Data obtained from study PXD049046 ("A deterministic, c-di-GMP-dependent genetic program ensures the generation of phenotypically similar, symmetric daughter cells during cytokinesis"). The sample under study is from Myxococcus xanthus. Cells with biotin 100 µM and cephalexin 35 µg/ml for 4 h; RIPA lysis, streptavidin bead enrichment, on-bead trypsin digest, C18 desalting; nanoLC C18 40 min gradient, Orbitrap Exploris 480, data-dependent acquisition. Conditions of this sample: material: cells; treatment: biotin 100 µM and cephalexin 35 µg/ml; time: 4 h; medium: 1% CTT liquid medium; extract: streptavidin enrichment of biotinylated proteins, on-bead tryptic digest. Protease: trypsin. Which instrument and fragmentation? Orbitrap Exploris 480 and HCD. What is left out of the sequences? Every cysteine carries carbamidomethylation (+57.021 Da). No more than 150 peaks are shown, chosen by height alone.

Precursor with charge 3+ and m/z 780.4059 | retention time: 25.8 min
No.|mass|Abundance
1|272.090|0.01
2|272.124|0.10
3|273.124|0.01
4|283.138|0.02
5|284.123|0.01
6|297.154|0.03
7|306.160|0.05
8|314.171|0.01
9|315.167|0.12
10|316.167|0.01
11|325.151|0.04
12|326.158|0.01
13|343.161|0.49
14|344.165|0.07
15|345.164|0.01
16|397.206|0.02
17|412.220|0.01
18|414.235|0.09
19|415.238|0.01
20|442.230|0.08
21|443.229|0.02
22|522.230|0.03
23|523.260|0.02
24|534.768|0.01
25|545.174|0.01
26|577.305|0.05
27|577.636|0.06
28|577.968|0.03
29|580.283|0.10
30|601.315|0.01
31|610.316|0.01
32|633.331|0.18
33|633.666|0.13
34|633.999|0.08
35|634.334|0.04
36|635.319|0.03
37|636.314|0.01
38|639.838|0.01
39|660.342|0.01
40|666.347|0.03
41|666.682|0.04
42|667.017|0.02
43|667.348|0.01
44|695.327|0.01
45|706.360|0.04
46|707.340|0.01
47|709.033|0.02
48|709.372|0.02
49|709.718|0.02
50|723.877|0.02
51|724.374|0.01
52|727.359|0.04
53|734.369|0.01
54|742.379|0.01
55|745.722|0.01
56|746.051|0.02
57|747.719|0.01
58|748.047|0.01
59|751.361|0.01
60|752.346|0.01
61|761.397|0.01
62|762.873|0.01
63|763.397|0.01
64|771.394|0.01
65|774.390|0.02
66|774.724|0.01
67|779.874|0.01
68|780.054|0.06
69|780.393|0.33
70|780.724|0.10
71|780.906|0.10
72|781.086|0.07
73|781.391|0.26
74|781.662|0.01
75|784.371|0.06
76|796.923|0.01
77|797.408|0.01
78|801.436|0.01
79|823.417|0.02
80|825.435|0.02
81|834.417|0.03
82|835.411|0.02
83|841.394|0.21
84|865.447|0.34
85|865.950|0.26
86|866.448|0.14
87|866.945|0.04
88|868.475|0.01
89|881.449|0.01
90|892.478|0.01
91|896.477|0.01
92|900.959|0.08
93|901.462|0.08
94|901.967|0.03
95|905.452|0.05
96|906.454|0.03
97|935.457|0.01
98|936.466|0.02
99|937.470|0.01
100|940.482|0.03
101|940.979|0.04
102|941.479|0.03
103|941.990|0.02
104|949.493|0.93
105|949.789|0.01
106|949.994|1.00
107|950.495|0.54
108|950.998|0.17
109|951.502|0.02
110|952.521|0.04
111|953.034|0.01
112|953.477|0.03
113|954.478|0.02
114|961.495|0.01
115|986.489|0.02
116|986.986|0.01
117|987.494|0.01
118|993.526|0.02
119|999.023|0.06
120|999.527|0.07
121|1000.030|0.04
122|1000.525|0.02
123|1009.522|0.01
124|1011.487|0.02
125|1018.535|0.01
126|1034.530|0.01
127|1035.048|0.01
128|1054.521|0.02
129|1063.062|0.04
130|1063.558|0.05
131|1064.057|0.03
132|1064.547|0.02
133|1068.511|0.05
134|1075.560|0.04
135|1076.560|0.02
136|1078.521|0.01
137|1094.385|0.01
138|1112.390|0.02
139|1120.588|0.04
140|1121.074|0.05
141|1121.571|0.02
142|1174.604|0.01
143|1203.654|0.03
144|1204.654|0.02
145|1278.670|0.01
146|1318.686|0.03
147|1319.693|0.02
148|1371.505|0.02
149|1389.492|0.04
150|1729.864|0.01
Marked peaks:
m/z 272.124: b3
m/z 273.124: b3 isotope
m/z 284.123: internal PGE
m/z 306.160: y2
m/z 315.167: a4
m/z 316.167: a4 isotope
m/z 325.151: b4-H2O
m/z 343.161: b4
m/z 344.165: b4 isotope
m/z 345.164: y6-NH3 2+
m/z 412.220: internal PGEK
m/z 414.235: a5
m/z 415.238: a5 isotope
m/z 442.230: b5
m/z 522.230: y4
m/z 610.316: b7
m/z 635.319: y5
m/z 706.360: y6
m/z 723.877: y13 2+
m/z 724.374: y13 2+ isotope
m/z 774.390: precursor-H2O 3+
m/z 774.724: precursor-H2O 3+ isotope
m/z 834.417: y7
m/z 865.447: y16 2+
m/z 865.950: y16 2+ isotope
m/z 866.448: y16 2+ 2nd isotope
m/z 866.945: y16 2+ 3rd isotope
m/z 900.959: y17 2+
m/z 901.462: y17 2+ isotope
m/z 901.967: y17 2+ 2nd isotope
m/z 905.452: y8
m/z 906.454: y8 isotope
m/z 940.482: y18-H2O 2+
m/z 940.979: y18-NH3 2+
m/z 941.479: y18-NH3 2+ isotope
m/z 949.493: y18 2+
m/z 949.994: y18 2+ isotope
m/z 950.495: y18 2+ 2nd isotope
m/z 950.998: y18 2+ 3rd isotope
m/z 999.023: y19 2+
m/z 999.527: y19 2+ isotope
m/z 1000.030: y19 2+ 2nd isotope
m/z 1000.525: y19 2+ 3rd isotope
m/z 1018.535: y9
m/z 1034.530: y20 2+
m/z 1063.062: y21 2+
m/z 1063.558: y21 2+ isotope
m/z 1064.057: y21 2+ 2nd isotope
m/z 1075.560: y10
m/z 1076.560: y10 isotope
m/z 1120.588: y22 2+
m/z 1203.654: y11
m/z 1204.654: y11 isotope
m/z 1318.686: y12
m/z 1319.693: y12 isotope
m/z 1729.864: y16
Ranked matches:
  VDGAVPAPGEKDKGLAQALSEMR, 0.99
Elemental formula: C99H167N29O34S
Calculated mass: 2338.1951 Da
Intensity explained: 64%
Backbone bonds with an ion: 18 of 22
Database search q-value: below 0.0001
Protein match: Xaa-Pro aminopeptidase (pepP, Q1DAR8)
Observed mass: 2338.196 Da